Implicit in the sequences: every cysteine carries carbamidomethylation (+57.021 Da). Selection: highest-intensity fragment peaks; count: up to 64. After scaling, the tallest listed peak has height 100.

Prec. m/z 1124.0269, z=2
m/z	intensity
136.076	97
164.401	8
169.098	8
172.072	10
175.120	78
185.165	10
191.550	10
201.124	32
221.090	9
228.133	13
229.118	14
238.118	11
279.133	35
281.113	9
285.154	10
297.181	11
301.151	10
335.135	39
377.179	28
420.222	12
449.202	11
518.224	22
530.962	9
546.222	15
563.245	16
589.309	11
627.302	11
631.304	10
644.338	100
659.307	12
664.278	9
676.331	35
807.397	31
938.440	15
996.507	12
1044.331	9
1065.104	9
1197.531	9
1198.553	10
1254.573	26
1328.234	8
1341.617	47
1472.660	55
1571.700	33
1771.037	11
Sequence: DLYGNIVMSGGTTMYPGISDR (confidence 0.99)
Mods: none | Formula: C96H151N25O33S2 | Cleavages seen: 12 of 20 | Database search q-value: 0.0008 | Taxon: Aspergillus fumigatus | Measured neutral mass: 2246.039 Da
Peak annotations:
- 644.338: y6
- 136.076: Y immonium
- 175.120: y1
- 1472.660: y14
- 1341.617: y13
- 335.135: internal YGN
- 676.331: b6
- 1571.700: y15
- 201.124: a2
- 807.397: y7
- 377.179: y3
- 1254.573: y12
- 563.245: b5
- 938.440: y8
- 546.222: b5-NH3
- 229.118: b2
- 228.133: internal NI
- 659.307: b6-NH3
- 449.202: b4
- 627.302: y6-NH3
- 285.154: internal GNI
- 172.072: internal GN
- 221.090: internal YG

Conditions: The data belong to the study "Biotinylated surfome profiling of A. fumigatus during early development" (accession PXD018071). organism=Aspergillus fumigatus CEA10. Sample details: strain: CEA10; extract: SDS buffer extract. The protease here was trypsin. What were the spectra measured on? Q Exactive HF.